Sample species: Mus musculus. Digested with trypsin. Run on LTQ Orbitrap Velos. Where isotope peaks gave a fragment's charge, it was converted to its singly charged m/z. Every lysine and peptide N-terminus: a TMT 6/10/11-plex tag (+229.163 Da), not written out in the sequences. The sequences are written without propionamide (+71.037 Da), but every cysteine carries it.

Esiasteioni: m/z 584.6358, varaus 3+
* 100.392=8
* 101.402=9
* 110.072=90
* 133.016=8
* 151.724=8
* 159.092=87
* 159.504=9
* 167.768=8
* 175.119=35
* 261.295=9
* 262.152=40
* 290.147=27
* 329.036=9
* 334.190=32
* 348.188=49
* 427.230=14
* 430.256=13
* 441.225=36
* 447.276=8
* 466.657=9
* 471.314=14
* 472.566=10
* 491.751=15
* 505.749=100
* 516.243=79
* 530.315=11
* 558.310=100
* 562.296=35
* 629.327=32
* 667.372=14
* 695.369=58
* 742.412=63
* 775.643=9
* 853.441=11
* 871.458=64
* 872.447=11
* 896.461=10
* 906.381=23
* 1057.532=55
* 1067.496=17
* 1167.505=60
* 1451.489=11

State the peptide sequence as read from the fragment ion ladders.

The precursor ion at m/z 584.6358 carries charge 3+, so its neutral mass is 1750.886 Da.

y-ion ladder, read starting at the C-terminus, from H2O plus a proton (19.018):
y1 175.119: +156.101 = R
y2 290.147: +115.028 = D
y4 516.243: +226.096 = possibly E + P (order not shown)
y5 629.327: +113.084 = L/I
y6 742.412: +113.085 = L/I
y7 871.458: +129.046 = E
y8 1057.532: +186.074 = W
The gap from the last y ion to the whole peptide (MH+) is 694.36, which corresponds to a gap, left open

b-ion ladder, read starting at the N-terminus, from a single proton (1.007):
b2 430.256: +429.249 = possibly A + E, after taking off the terminal +229.16 (order not shown)
b3 558.310: +128.054 = Q
b4 695.369: +137.059 = H

So far the sequence reads {429.249}QHWELL{226.096}DR, with masses in place of the unread parts. I and L are not distinguished.

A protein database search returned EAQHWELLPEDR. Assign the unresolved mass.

429.249 Da is (+229.16)-EA, whose residues add up to 429.243.
226.096 Da is PE, whose residues add up to 226.095.
Total: 1750.884 Da calculated, 1750.886 Da from the precursor.

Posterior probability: 0.99
Interpreted peaks: [(175.119, "y1"), (290.147, "y2"), (516.243, "y4"), (629.327, "y5"), (742.412, "y6"), (871.458, "y7"), (1057.532, "y8"), (430.256, "b2"), (558.310, "b3"), (695.369, "b4"), (348.188, "b4²⁺"), (441.225, "b5²⁺"), (505.749, "b6²⁺"), (562.296, "b7²⁺"), (853.441, "y7-H2O"), (427.230, "y7-H2O²⁺"), (530.315, "a3"), (667.372, "a4"), (110.072, "imm(H)"), (159.092, "imm(W)")]